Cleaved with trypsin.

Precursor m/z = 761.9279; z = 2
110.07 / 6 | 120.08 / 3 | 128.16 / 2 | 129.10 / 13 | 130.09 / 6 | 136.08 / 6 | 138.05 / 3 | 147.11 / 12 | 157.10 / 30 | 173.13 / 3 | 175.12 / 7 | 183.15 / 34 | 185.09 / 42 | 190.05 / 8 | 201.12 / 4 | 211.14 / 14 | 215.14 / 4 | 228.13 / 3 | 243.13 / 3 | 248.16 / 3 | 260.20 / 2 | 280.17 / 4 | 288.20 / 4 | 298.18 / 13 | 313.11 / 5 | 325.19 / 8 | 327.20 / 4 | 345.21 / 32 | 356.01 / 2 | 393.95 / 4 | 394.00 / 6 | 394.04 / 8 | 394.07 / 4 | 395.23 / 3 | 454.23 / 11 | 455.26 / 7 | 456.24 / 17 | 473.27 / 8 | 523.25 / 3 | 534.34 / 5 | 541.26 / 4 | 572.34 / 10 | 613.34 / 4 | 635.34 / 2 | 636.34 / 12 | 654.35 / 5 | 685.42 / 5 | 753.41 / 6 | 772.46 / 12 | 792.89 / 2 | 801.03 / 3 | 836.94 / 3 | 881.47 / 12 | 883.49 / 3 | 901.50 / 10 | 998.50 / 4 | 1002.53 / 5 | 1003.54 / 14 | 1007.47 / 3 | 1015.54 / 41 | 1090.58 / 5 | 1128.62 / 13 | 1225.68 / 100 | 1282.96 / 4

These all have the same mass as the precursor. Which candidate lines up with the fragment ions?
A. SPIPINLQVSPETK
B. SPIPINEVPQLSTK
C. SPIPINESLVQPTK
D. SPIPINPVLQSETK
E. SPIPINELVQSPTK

C. Count the b and y ions that match: 10 for A, 11 for B, 15 for C, 10 for D and 12 for E.

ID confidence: near certain
Labelled peaks: 147.11 y1+ | 248.16 y2+ | 345.21 y3+ | 473.27 y4+ | 572.34 y5+ | 685.42 y6+ | 772.46 y7+ | 901.50 y8+ | 1015.54 y9+ | 1128.62 y10+ | 1225.68 y11+ | 613.34 y11++ | 185.09 b2+ | 298.18 b3+ | 395.23 b4+ | 129.10 y1-H2O+ | 130.09 y1-NH3+ | 327.20 y3-H2O+ | 455.26 y4-H2O+ | 456.24 y4-NH3+ | 883.49 y8-H2O+ | 280.17 b3-H2O+ | 157.10 a2+ | 753.41 parent-NH3++ | 173.13 internal SL-CO | 183.15 internal PI-CO | 201.12 internal SL | 211.14 internal PI | 228.13 internal IN | 325.19 internal PIN | 454.23 internal PINE | 541.26 internal PINES | 654.35 internal PINESL